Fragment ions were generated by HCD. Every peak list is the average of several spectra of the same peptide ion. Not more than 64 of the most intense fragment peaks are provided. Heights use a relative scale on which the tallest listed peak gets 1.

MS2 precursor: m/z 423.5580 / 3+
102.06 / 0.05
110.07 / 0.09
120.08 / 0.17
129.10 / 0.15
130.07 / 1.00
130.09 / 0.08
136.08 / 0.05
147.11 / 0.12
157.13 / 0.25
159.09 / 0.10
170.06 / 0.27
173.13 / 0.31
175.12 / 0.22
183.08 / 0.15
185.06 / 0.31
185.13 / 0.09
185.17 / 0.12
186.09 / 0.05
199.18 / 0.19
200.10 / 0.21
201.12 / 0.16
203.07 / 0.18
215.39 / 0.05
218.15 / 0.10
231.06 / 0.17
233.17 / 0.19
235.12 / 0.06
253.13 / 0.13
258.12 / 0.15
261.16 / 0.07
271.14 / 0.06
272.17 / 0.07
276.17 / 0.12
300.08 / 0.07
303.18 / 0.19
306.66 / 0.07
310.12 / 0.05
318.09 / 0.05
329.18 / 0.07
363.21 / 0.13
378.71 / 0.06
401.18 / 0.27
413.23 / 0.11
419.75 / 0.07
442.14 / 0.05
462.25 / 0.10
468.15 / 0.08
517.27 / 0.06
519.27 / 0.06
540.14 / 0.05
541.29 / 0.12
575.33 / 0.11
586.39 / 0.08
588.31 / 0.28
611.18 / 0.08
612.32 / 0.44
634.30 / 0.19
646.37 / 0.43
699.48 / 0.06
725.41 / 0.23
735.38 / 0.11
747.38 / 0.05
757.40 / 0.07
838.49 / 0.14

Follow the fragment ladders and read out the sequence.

In neutral form, the 3+ precursor at m/z 423.5580 has a mass of 1267.652 Da.

y series (read from the C-terminus; start 19.018, water plus a proton):
y1 175.12: +156.10 = R
y2 276.17: +101.05 = T
y3 413.23: +137.06 = H
y4 541.29: +128.06 = Q
y5 612.32: +71.03 = A
y6 725.41: +113.09 = L/I
y7 838.49: +113.08 = L/I
Interval from the last y ion to the full peptide (MH+): 430.17 = a gap that this step does not resolve

From the N-terminus, the b series, with one proton (1.007) as its origin:
b2 231.06: +230.05 = perhaps D + D
b3 318.09: +87.03 = S

Between the cleavages of b 318.09 and y 838.49, by the precursor mass: 113.09 = L/I

That gives <gap 230.05>SLLLAQHTR; these steps do not settle the rest. Leu and Ile weigh the same, so both are written L.

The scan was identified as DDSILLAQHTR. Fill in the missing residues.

DD accounts for the 230.05 gap (calc. 230.054).
The whole peptide comes to 1267.652 Da, against 1267.652 measured.

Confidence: 0.99
Fragment assignments: 110.07 -> H immonium | 175.12 -> y1 | 203.07 -> a2 | 231.06 -> b2 | 276.17 -> y2 | 300.08 -> b3-H2O | 306.66 -> y5^2 | 318.09 -> b3 | 363.21 -> y6^2 | 413.23 -> y3 | 419.75 -> y7^2 | 541.29 -> y4 | 612.32 -> y5 | 725.41 -> y6 | 838.49 -> y7